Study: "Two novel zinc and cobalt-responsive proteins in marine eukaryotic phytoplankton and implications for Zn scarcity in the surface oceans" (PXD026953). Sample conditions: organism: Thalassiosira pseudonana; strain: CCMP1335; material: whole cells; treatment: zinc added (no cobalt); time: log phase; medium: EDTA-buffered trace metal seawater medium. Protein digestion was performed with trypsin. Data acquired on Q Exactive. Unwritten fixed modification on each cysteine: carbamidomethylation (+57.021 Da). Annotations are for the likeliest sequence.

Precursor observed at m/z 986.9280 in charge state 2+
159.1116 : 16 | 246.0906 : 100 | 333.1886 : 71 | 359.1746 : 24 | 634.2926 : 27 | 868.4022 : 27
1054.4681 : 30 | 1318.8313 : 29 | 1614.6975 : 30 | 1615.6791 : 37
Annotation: y3 +GTR 333.1886 | y5 +WD 634.2926 | y7 +AY 868.4022 | y8 +W 1054.4681 | y13 1614.6975 | b2 +MN 246.0906 | b3 +I 359.1746
Peptide call: MNIDTDTQWAYWDGTR (confidence 0.90)
Elemental formula: C86H121N23O29S; Calculated monoisotopic mass: 1971.8421 Da; Error: -0.3 ppm; Bond coverage: 6 of 15; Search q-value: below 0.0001; Order not shown by the fragments: M1-N2, D4-Q8, A10-Y11, W12-D13, G14-R16